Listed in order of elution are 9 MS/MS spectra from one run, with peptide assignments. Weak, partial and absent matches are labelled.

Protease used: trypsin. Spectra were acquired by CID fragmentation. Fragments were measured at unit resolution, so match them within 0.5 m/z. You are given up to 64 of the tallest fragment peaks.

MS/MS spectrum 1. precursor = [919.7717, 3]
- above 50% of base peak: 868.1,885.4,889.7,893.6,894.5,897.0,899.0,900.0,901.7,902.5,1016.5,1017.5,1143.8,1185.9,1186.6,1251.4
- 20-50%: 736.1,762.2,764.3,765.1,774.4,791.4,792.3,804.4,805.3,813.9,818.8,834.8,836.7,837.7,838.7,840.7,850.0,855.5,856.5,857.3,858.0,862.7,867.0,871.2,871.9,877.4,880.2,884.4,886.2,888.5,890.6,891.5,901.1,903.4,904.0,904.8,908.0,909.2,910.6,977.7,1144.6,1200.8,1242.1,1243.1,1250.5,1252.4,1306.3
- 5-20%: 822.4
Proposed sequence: [+57.0215]-VTTLGETAERLC[+57.0215]ESHPDATEDLQK (very low, 35%) / none of these (moderate, 65%)
Measured neutral mass: 2756.293 Da
Interpreted peaks:
* 1016.5 = y(9)
* 900.0 = y(15)++
* 1185.9 = b(21)++
* 1017.5 = y(9) M+1
* 1143.8 = y(20)++
* 1242.1 = b(22)++
* 1250.5 = y(22)++
* 1306.3 = b(23)++
* 804.4 = y(7)
* 977.7 = b(17)++
* 805.3 = y(7) M+1

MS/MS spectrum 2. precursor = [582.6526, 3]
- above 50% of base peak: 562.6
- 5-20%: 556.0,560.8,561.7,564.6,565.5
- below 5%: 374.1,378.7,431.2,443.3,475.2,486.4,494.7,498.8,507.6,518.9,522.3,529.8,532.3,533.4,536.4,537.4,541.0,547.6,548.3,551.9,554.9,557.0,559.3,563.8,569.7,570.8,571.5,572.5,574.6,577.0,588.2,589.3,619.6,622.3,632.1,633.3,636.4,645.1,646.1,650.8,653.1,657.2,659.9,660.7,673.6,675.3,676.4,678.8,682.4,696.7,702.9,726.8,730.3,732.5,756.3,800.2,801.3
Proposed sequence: [+57.0215]-TKEVIQEWSLTNIK (very low, 30%) / none of these (moderate, 70%)
Measured neutral mass: 1744.936 Da
Interpreted peaks:
* 675.3 = y(6)
* 475.2 = y(4)
* 536.4 = b(8)++
* 374.1 = y(3)
* 443.3 = b(7)++

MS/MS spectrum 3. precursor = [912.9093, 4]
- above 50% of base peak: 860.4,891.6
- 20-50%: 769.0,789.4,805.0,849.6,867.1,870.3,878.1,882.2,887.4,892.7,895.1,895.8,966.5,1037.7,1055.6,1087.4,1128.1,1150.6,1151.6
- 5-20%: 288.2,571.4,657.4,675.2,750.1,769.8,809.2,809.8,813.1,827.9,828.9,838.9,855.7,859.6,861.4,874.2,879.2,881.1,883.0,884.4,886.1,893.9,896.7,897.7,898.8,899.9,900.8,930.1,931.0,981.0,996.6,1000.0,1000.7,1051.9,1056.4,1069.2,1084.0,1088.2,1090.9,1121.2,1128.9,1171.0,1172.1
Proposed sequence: not identified
Measured neutral mass: 3647.608 Da

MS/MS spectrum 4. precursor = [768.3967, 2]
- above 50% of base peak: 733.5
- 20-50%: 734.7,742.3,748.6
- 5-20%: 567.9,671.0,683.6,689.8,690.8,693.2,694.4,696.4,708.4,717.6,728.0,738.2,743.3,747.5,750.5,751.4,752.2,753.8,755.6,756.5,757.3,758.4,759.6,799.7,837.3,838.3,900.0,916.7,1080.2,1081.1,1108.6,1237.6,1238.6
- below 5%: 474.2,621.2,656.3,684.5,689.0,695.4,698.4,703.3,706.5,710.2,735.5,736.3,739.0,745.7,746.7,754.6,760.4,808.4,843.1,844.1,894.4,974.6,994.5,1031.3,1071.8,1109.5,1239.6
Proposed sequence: [+57.0215]-LKENWDYLLER (very low, 35%) / none of these (moderate, 65%)
Measured neutral mass: 1534.779 Da
Interpreted peaks:
* 1237.6 = y(9)
* 683.6 = y(10)++
* 1238.6 = y(9) M+1
* 728.0 = b(5)
* 693.2 = y(5)
* 710.2 = b(5)-H2O
* 808.4 = y(6)
* 994.5 = y(7)

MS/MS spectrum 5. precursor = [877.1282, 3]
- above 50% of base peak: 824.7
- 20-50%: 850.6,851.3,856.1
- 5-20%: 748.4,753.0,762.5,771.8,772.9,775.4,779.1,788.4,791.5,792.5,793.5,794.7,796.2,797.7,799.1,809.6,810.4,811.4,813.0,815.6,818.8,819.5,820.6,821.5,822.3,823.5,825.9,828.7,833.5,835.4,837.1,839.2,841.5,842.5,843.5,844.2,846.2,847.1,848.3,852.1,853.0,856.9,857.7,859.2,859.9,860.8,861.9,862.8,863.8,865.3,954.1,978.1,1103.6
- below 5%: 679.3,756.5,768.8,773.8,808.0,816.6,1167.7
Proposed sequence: LDANANIQNVTTSGNKAEIVASVTAK (very low, 35%) / none of these (moderate, 65%)
Measured neutral mass: 2628.363 Da
Interpreted peaks:
* 821.5 = b(16)++
* 978.1 = b(19)++
* 748.4 = b(15)-H2O++
* 788.4 = y(8)

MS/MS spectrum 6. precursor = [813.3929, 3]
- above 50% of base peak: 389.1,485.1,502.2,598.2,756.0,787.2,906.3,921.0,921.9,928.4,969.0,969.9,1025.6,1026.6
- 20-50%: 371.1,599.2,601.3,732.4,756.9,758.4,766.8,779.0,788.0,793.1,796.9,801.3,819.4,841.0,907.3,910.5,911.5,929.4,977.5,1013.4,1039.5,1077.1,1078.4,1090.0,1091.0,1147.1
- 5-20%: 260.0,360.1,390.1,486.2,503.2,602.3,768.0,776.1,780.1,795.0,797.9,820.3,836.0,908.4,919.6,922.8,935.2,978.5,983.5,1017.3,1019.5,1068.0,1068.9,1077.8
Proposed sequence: [+57.0215]-DLQAIC[+57.0215]GLSC[+57.0215]DELSSMVLELK (moderate, 65%) / D[+57.0215]LQAIC[+57.0215]GLSC[+57.0215]DELSSMVLELK (very low, 5%) / none of these (very low, 30%)
Measured neutral mass: 2437.157 Da
Interpreted peaks (top candidate):
* 969.0 = b(17)++
* 921.0 = y(16)++
* 1025.6 = b(18)++
* 928.4 = b(8)
* 598.2 = b(5)
* 756.0 = y(13)++
* 389.1 = y(3)
* 502.2 = y(4)
* 485.1 = b(4)
* 906.3 = y(8)
* 1077.1 = y(19)++
* 910.5 = b(16)-H2O++
* 907.3 = y(8) M+1
* 766.8 = b(13)++
* 929.4 = b(8) M+1
* 599.2 = b(5) M+1
* 1090.0 = b(19)++
* 601.3 = y(5)
* 1013.4 = y(18)++
* 732.4 = y(6)
* 371.1 = y(3)-H2O
* 801.3 = b(14)-H2O++ or y(7)-H2O
* 841.0 = y(15)++
* 819.4 = y(7)
* 977.5 = y(17)++
* 1019.5 = y(9)
* 503.2 = y(4) M+1
* 919.6 = b(16)++
* 486.2 = b(4) M+1
* 1068.0 = y(19)-H2O++
* 390.1 = y(3) M+1
* 260.0 = y(2)
* 820.3 = y(7) M+1

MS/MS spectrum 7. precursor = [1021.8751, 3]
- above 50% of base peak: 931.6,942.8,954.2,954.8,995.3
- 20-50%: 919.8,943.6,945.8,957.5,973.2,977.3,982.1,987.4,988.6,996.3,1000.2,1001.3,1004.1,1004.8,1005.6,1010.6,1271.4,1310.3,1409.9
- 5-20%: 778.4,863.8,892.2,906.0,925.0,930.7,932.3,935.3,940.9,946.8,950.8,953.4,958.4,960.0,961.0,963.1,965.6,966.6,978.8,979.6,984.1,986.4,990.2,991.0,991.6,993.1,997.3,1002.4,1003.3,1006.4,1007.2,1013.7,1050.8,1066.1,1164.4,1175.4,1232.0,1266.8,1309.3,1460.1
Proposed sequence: [+57.0215]-VNSEQEHFLIVPFGLLYSEVTASSLVK (very low, 25%) / none of these (moderate, 75%)
Measured neutral mass: 3062.603 Da
Interpreted peaks:
* 1409.9 = b(25)++ or y(13)
* 1066.1 = b(18)++

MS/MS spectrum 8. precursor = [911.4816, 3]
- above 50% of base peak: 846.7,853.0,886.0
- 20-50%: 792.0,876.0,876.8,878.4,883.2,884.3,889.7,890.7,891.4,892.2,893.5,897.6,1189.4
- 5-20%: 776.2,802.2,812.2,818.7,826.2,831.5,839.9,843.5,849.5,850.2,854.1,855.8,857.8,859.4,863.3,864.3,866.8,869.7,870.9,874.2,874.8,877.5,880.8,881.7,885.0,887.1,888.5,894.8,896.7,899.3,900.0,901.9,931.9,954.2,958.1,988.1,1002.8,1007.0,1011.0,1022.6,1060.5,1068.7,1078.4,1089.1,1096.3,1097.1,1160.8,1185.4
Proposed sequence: none found
Measured neutral mass: 2731.423 Da

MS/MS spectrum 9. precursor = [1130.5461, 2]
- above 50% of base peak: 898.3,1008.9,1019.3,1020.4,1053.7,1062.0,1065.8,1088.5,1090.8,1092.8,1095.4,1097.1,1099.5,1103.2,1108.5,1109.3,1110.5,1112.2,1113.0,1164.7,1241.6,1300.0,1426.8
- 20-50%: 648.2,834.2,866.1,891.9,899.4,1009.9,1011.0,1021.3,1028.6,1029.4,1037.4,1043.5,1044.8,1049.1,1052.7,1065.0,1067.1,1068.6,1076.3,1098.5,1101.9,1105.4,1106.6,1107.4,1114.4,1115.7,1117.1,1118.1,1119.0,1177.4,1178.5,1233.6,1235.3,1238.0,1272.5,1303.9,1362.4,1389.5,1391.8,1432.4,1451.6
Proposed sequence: SDPLC[+57.0215]VLLQ[+0.9840]DVGGAWAELC[+57.0215]R (low, 40%) / none of these (low, 60%)
Measured neutral mass: 2259.078 Da
Interpreted peaks:
* 1019.3 = y(9)
* 1241.6 = b(11)
* 898.3 = b(8)
* 1426.8 = b(14)
* 648.2 = y(5)
* 1233.6 = y(11)
* 1362.4 = y(12)
* 834.2 = y(6)
* 1029.4 = y(18)++